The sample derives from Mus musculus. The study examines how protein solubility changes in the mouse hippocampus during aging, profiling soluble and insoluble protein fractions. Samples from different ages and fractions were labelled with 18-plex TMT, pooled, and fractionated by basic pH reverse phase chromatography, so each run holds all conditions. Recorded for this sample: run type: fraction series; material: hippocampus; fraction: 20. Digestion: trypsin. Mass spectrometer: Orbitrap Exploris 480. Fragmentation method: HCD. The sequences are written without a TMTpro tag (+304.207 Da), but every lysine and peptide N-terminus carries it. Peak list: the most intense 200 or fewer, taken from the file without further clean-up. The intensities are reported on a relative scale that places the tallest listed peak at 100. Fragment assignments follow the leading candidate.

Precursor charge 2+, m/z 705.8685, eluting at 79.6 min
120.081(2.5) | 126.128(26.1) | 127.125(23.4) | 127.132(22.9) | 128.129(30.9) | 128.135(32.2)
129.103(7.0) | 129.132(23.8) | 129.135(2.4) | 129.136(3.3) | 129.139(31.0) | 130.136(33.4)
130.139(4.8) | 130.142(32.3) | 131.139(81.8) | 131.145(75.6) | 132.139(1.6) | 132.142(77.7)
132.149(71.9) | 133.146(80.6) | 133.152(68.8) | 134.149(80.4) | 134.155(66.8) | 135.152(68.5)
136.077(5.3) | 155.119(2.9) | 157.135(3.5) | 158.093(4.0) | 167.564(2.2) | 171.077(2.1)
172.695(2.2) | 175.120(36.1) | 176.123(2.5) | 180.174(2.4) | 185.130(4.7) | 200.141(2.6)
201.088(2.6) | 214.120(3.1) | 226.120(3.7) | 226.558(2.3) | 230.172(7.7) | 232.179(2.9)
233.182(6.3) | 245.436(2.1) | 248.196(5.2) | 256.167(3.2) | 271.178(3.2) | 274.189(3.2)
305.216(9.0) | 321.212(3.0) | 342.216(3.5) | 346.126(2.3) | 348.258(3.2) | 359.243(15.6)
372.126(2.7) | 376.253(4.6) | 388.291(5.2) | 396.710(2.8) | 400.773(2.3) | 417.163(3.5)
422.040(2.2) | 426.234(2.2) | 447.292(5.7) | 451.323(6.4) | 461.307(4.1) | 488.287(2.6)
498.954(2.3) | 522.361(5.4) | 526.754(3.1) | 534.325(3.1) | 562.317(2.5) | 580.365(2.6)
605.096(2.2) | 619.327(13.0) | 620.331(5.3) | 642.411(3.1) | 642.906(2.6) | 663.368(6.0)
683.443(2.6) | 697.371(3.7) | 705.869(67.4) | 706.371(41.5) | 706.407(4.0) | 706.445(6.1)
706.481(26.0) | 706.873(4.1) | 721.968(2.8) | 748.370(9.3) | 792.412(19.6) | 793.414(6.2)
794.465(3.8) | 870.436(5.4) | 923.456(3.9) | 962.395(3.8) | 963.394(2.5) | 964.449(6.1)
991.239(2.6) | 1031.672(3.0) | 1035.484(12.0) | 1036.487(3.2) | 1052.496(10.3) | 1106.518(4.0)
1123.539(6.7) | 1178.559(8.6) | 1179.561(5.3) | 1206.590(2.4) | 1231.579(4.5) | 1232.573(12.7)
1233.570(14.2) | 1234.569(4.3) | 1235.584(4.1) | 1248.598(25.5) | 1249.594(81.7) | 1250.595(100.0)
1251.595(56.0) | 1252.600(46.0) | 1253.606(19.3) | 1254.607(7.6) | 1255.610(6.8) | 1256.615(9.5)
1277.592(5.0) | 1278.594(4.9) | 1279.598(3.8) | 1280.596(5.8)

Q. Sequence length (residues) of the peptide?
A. 10 residues.

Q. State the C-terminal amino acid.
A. Arginine (R)

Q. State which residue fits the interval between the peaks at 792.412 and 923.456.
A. The peaks are 131.044 apart, matching methionine (M) with residue mass 131.040.

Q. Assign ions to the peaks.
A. 131.139 (reporter ion), 133.146 (reporter ion), 134.149 (reporter ion), 132.142 (reporter ion), 131.145 (reporter ion), 132.149 (reporter ion), 133.152 (reporter ion), 135.152 (reporter ion), 705.869 (p++), 134.155 (reporter ion), 706.371 (p++ isotope), 175.120 (y1), 130.136 (reporter ion), 130.142 (reporter ion), 128.135 (reporter ion), 129.139 (reporter ion), 128.129 (reporter ion), 126.128 (reporter ion), 129.132 (reporter ion), 127.125 (reporter ion), 127.132 (reporter ion), 792.412 (b5), 359.243 (y3), 619.327 (y5), 1035.484 (y9), 1052.496 (b7), 748.370 (y6), 305.216 (whole tag), 1123.539 (b8), 793.414 (b5 isotope), 964.449 (y8), 663.368 (b4), 447.292 (b2), 620.331 (y5 isotope), 130.139 (reporter ion), 376.253 (b1), 158.093 (y1-NH3), 923.456 (b6), 342.216 (y3-NH3), 417.163 (int ASEE), 129.136 (reporter ion), 271.178 (y2-NH3), 1036.487 (y9 isotope), 348.258 (a1), 534.325 (b3), 488.287 (y4), 176.123 (y1 isotope), 129.135 (reporter ion), 346.126 (int SEE), 132.139 (reporter ion)

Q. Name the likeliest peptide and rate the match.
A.
  AASEEMEALR - 0.99

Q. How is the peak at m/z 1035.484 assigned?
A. It is y9 at m/z 1035.484: the last 9 residues (ASEEMEALR), charge 1+.

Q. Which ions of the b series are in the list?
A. b1, b2, b3, b4, b5, b6, b7 and b8.

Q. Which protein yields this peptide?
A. Disks large homolog 5 (Dlg5, E9Q9R9), residues 469 to 478.

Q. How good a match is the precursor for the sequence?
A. The deviation from the calculated m/z of 705.8645 is +5.6 ppm.